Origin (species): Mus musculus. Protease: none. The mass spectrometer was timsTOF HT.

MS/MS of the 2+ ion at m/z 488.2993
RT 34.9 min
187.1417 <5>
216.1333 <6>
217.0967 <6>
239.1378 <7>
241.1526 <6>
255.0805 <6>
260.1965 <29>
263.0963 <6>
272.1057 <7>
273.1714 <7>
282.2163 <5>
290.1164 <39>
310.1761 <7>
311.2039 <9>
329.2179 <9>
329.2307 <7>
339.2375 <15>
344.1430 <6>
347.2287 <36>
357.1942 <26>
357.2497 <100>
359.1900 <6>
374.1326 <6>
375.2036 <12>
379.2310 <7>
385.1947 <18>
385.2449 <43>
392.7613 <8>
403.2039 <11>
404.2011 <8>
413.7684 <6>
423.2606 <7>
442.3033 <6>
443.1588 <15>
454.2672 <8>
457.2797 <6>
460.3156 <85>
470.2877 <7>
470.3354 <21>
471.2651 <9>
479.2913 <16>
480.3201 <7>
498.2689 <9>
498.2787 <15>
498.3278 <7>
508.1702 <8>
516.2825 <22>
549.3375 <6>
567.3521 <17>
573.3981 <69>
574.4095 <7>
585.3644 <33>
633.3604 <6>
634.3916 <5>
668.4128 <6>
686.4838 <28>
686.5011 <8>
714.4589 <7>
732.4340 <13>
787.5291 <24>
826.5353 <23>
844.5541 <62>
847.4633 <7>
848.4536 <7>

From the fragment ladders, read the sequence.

For the precursor at m/z 488.2993 in charge state 2+, the neutral mass is 974.584 Da.

y series read C-terminus first; origin at water plus a proton (19.018):
y2 260.1965: +241.1787 = tentatively K + L/I, order unknown
y3 347.2287: +87.0322 = S
y4 460.3156: +113.0869 = L/I
y5 573.3981: +113.0825 = L/I
y6 686.4838: +113.0857 = L/I
y7 787.5291: +101.0453 = T
y8 844.5541: +57.0250 = G
End of the y ladder to MH+: 131.04 = M

We read the b series from the N-terminus, starting from a proton (1.007):
b ion 290.1164: +289.1091 = a stretch of undetermined residues
b ion 403.2039: +113.0875 = L/I
b ion 516.2825: +113.0786 = L/I

These singly charged ions give only part of the sequence: MGTLLLS[241.1787 Da]. L = Leu or Ile.

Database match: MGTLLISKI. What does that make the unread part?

241.1787 Da is KI, whose residues add up to 241.179.
The whole peptide comes to 974.583 Da, against 974.584 measured.

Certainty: 99%
Peak assignments: int. SK at 216.13; y(2) at 260.20; b(3)-H2O at 272.11; b(3) at 290.12; y(3)-H2O at 329.22; y(3) at 347.23; a(4) at 375.20; b(4)-H2O at 385.19; int. GTLL at 385.24; b(4) at 403.20; y(8)-H2O²⁺ at 413.77; y(4)-H2O at 442.30; y(4) at 460.32; parent-H2O²⁺ at 479.29; b(5)-H2O at 498.28; b(5) at 516.28; y(5) at 573.40; y(6) at 686.48; y(7) at 787.53; y(8)-H2O at 826.54; y(8) at 844.55
Likely interfering peptide: EDFDLPKL [z=2] - y(3) at 357.25; y(4) at 470.34; y(5) at 585.36; y(6) at 732.43